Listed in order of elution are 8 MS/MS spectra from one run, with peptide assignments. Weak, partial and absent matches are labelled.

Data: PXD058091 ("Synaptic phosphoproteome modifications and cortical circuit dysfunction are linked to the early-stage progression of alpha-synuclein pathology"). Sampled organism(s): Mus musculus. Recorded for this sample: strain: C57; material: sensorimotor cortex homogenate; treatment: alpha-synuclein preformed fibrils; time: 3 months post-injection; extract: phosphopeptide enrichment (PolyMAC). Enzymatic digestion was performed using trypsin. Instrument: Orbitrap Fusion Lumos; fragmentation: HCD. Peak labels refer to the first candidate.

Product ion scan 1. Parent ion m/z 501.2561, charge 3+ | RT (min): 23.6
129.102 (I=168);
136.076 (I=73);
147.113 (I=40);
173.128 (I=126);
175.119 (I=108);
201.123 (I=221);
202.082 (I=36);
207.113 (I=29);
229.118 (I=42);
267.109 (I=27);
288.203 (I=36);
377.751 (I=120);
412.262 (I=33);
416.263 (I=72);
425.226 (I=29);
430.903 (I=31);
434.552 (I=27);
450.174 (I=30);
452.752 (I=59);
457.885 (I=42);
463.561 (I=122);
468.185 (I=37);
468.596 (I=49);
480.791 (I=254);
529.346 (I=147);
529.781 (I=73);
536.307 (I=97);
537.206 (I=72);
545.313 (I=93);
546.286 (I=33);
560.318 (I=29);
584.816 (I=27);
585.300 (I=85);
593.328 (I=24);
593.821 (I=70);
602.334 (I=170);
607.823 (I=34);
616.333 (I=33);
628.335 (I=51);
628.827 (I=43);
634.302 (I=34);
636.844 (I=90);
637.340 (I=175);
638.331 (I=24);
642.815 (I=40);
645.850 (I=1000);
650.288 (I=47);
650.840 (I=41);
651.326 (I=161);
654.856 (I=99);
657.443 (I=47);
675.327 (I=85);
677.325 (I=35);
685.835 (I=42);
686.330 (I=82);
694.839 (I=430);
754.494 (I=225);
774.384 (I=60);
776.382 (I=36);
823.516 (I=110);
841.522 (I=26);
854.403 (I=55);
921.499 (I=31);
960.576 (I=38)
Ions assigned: a2 (173.128); y1 (175.119); b2 (201.123); int SN (202.082); int EH (267.109); y2 (288.203); y6^2 (377.751); y7-H3PO4^2 (412.262); y3 (416.263); y10^3 (434.552); y11^3 (463.561); int SNEH (468.185); prec-H3PO4^3 (468.596); y8-H3PO4^2 (480.791); y4 (529.346); y8^2 (529.781); y9-H3PO4^2 (545.313); y9-H2O^2 (585.300); y10-H3PO4^2 (602.334); y10-NH3^2 (642.815); y11-H3PO4^2 (645.850); b6-H3PO4 (650.288); y10^2 (651.326); y5 (657.443); y11-H2O^2 (685.835); y11-NH3^2 (686.330); y11^2 (694.839); y6 (754.494); y7-H3PO4 (823.516); y7 (921.499); y8-H3PO4 (960.576)
Interpretation: ISNEHS(+79.97)PKLQIR (prob. 99%)
Modifications: phosphorylation on S6
Precursor error: +1.0 ppm
Protein: Disks large-associated protein 1 (Dlgap1, Q9D415)
Residues the ladder does not order: N3-E4

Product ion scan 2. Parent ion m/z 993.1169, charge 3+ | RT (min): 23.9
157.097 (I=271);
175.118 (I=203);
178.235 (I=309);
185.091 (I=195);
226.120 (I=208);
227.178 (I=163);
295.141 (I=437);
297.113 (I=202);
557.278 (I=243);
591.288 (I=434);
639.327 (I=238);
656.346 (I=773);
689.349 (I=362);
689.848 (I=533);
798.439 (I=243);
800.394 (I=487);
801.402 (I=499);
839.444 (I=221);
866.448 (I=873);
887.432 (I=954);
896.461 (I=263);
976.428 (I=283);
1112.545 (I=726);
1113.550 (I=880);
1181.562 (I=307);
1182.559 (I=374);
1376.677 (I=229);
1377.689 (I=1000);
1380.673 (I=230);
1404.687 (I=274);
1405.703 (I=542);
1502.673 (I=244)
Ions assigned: a2 (157.097); y1 (175.118); b2 (185.091); int PQ (226.120); y11-H3PO4^2 (591.288); y5-NH3 (639.327); y5 (656.346); y13-H3PO4^2 (689.349); y13-H3PO4^2+i (689.848); y7 (800.394); y7+i (801.402); b8-H3PO4 (866.448); y8 (887.432); y10 (1112.545); y10+i (1113.550); y11-H3PO4 (1181.562); y11-H3PO4+i (1182.559); y13-H3PO4 (1377.689); b13-H3PO4 (1404.687); b13 (1502.673)
Interpretation: SPSQQRLS(+79.97)PQGQQPVS(+79.97)PQSGSPQQQR (prob. 60%); else SPS(+79.97)QQRLSPQGQQPVS(+79.97)PQSGSPQQQR (prob. 20%); else S(+79.97)PSQQRLSPQGQQPVS(+79.97)PQSGSPQQQR (prob. 10%)
The site of the modification is ambiguous.
Protein: Synapsin-3 (Syn3, Q8JZP2)

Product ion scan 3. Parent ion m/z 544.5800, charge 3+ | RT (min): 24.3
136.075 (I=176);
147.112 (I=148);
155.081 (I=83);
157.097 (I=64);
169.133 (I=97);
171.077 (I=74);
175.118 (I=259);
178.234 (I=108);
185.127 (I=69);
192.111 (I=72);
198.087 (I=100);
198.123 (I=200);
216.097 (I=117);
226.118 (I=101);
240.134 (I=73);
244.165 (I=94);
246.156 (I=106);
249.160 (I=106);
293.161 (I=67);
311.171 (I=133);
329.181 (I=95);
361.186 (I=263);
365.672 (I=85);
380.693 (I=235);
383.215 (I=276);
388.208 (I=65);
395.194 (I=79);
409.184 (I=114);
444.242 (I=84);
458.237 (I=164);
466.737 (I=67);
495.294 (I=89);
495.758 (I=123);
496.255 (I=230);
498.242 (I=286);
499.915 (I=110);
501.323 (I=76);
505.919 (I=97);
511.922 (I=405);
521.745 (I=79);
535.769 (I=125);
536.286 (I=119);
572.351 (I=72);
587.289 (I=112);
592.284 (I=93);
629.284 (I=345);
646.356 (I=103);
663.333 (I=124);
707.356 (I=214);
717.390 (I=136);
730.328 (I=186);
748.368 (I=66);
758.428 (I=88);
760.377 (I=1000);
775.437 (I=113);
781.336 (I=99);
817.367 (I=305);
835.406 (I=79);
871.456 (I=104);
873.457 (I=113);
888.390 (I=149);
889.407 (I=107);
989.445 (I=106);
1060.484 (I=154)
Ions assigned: Imm-Y (136.075); y1 (175.118); int LA (185.127); y3^2 (192.111); b2-H3PO4 (198.123); y2 (246.156); b3-H3PO4 (361.186); y6^2 (365.672); y3 (383.215); y7^2 (409.184); y4 (498.242); prec-H3PO4^3 (511.922); y10-H2O^2 (521.745); y11^2 (587.289); y5 (629.284); b6-H3PO4 (646.356); b7-H3PO4 (717.390); y6 (730.328); y7 (817.367); y8 (888.390); y9 (989.445); y10 (1060.484)
Interpretation: S(+79.97)KYLATASTMDHAR (prob. 99%)
Modifications: phosphorylation on S1
Precursor error: +0.4 ppm
Protein: Myelin basic protein (Mbp, P04370)
Residues the ladder does not order: S1-Y3

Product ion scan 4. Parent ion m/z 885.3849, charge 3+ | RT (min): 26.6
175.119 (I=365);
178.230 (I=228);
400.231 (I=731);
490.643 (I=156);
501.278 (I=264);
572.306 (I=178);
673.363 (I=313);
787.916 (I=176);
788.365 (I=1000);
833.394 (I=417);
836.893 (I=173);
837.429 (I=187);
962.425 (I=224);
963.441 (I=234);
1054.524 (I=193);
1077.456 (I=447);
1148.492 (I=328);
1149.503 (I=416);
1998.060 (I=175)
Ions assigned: y1 (175.119); y3 (400.231); y4 (501.278); y5 (572.306); y6 (673.363); y7 (833.394); b9 (837.429); y8 (962.425); y9 (1077.456); y10 (1148.492); y10+i (1149.503)
Interpretation: SGTPPRPGSVT(+79.97)NM(+15.99)QADEC(+57.02)TATPQR (prob. 40%); else SGT(+79.97)PPRPGSVTNM(+15.99)QADEC(+57.02)TATPQR (prob. 30%); else SGTPPRPGS(+79.97)VTNM(+15.99)QADEC(+57.02)TATPQR (prob. 10%); else S(+79.97)GTPPRPGSVTNM(+15.99)QADEC(+57.02)TATPQR (prob. 5%)
The site of the modification is ambiguous.
Protein: Serine/arginine repetitive matrix protein 2 (Srrm2, Q8BTI8)

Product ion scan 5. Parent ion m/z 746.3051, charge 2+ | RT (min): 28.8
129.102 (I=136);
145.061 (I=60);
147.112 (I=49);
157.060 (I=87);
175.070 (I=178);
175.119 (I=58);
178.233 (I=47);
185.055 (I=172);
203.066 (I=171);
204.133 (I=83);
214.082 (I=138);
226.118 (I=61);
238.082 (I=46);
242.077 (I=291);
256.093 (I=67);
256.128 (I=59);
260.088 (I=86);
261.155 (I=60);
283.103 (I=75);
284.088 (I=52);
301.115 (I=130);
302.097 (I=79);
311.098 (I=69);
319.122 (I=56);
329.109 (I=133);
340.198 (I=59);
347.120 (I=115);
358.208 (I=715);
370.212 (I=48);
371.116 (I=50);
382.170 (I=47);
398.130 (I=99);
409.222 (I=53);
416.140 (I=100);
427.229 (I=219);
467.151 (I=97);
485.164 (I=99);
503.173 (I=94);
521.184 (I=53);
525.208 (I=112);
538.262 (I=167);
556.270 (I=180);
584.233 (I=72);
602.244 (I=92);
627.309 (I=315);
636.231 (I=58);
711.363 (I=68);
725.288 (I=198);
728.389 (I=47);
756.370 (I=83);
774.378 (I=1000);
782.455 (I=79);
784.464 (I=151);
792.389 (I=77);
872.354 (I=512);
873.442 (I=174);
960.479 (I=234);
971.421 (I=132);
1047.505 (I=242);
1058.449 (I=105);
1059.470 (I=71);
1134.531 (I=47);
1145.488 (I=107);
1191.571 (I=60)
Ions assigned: y1-H2O (129.102); int SG (145.061); y1 (147.112); a2 (175.070); b2-H2O (185.055); b2 (203.066); y2 (204.133); b3-H2O (242.077); b3 (260.088); y3 (261.155); a4 (319.122); b4-H2O (329.109); y4-H2O (340.198); b4 (347.120); y4 (358.208); b5-H2O (416.140); y5-H3PO4 (427.229); b6-H2O (503.173); b6 (521.184); y5 (525.208); y6-H3PO4 (556.270); b7-H2O (602.244); y7-H3PO4 (627.309); y7 (725.288); y8-H3PO4 (774.378); y8 (872.354); y9-H3PO4 (873.442); y10-H3PO4 (960.479); y9 (971.421); y11-H3PO4 (1047.505); y10 (1058.449); y12-H3PO4 (1134.531); y11 (1145.488); y13-H3PO4 (1191.571)
Interpretation: DSGSSSVFAES(+79.97)PGGK (prob. 99%)
Modifications: phosphorylation on S11
Precursor error: +2.0 ppm
Protein: SRC kinase signaling inhibitor 1 (Srcin1, Q9QWI6)
Residues the ladder does not order: D1-S2, A9-E10

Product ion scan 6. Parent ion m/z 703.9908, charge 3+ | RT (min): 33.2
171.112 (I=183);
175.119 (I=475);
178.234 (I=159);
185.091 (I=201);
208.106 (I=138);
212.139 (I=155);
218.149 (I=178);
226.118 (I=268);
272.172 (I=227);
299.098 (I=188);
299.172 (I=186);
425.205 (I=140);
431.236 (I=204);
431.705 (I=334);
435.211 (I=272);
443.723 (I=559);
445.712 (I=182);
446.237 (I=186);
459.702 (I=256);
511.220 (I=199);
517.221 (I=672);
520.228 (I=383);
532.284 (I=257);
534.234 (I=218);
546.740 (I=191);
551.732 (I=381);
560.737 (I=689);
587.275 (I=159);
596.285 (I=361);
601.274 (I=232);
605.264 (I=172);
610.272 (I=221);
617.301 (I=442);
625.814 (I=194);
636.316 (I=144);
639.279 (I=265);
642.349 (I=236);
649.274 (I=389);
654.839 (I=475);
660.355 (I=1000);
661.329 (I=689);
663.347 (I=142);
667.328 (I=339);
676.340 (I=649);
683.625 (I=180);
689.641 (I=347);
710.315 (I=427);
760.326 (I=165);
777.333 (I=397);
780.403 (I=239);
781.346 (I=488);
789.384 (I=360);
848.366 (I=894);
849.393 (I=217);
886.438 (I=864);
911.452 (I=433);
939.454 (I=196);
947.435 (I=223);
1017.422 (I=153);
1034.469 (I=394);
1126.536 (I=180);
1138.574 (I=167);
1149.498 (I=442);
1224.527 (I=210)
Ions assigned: y1 (175.119); y4 (431.236); y8-NH3^2 (435.211); y8^2 (443.723); int RS(+79.97)PV (520.228); y5 (532.284); b9-H2O^2 (546.740); y6 (661.329); y7 (789.384); y8 (886.438); b10-H3PO4 (1126.536); b10 (1224.527)
Interpretation: C(+57.02)PLRS(+79.97)PVYGNPQETAQGR (prob. 70%); else C(+57.02)PLRSPVY(+79.97)GNPQETAQGR (prob. 15%)
The site of the modification is ambiguous.
Protein: Sorting nexin 25 (Snx25, E9Q1K0)

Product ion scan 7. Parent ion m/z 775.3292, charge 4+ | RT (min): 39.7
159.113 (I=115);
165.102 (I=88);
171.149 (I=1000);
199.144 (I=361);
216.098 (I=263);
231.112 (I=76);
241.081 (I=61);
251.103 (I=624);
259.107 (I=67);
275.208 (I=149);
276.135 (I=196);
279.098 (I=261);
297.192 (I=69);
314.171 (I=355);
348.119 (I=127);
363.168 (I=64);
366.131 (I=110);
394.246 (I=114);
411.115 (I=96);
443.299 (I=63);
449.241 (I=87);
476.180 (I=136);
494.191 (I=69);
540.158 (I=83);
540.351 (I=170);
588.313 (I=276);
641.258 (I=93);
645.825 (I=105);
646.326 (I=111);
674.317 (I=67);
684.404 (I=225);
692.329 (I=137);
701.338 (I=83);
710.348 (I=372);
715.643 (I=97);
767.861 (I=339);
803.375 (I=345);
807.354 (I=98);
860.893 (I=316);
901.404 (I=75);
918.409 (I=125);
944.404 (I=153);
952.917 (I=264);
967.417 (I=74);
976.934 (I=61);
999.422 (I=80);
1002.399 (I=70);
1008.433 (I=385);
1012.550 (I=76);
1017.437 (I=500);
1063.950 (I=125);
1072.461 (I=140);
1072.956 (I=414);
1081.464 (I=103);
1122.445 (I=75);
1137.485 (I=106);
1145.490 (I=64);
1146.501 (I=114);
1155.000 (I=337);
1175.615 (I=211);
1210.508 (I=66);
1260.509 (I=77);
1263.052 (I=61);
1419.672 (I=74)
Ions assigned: a2 (171.149); b2 (199.144); int SQ (216.098); int YS (251.103); y2 (275.208); int QF (276.135); int DY (279.098); int PAK (297.192); b3 (314.171); int DYS-H2O (348.119); int SQF (363.168); int DYS (366.131); int PPAK (394.246); y4 (443.299); int DYSQ (494.191); y5 (540.351); y11^2 (588.313); y12^2 (645.825); y12^2+i (646.326); b6-H2O (674.317); y7 (684.404); b6 (692.329); y13-H2O^2 (701.338); y13^2 (710.348); y14^2 (767.861); y15^2 (803.375); y16^2 (860.893); y17^2 (918.409); y18-H3PO4^2 (952.917); y10 (1012.550); y19-H3PO4^2 (1017.437); y20-H3PO4^2 (1081.464); y21-H3PO4^2 (1155.000); y11 (1175.615); y13 (1419.672)
Interpretation: VVDYSQFQES(+79.97)DDADEDYGRDSGPPAKK (prob. 99%)
Modifications: phosphorylation on S10
Precursor error: +1.6 ppm
Protein: Nuclear ubiquitous casein and cyclin-dependent kinase substrate 1 (Nucks1, Q80XU3)
Residues the ladder does not order: Y4-Q6, F7-S10, G18-D20, S21-G22, P24-A25

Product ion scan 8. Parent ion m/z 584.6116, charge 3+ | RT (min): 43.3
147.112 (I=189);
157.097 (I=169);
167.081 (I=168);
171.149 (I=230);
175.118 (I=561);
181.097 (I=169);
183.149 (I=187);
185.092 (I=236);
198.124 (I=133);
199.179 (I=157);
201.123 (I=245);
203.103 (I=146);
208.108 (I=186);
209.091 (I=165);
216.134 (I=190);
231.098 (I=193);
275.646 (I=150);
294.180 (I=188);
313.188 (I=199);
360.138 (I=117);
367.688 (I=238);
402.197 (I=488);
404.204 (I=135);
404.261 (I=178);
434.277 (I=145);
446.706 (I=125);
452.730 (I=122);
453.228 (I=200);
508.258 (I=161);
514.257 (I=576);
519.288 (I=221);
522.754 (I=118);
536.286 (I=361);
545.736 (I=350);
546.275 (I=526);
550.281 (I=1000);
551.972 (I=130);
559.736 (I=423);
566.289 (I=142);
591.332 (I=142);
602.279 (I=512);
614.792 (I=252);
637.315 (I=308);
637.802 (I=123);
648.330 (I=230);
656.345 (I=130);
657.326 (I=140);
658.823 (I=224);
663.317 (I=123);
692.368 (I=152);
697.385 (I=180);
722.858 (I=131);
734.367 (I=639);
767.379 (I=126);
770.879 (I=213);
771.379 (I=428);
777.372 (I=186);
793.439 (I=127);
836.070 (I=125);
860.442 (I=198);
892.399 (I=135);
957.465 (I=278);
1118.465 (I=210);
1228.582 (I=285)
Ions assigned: y1 (175.118); a2 (183.149); y4^2 (275.646); int PSK (313.188); y6^2 (367.688); y7-H3PO4^2 (402.197); y3 (453.228); y10-H3PO4^2 (522.754); y4 (550.281); y12-H3PO4^2 (614.792); y5 (637.315); b7 (697.385); y6 (734.367); y15-H3PO4^2 (770.879); y9-H3PO4 (957.465); y12-H3PO4 (1228.582)
Interpretation: LPSKPSSPGS(+79.97)PSPMFR (prob. 95%)
Modifications: phosphorylation on S10
Precursor error: +0.9 ppm
Protein: DENN domain containing 4A (Dennd4a, E9Q8V6)
Residues the ladder does not order: L1-S7, P8-S10, M14-F15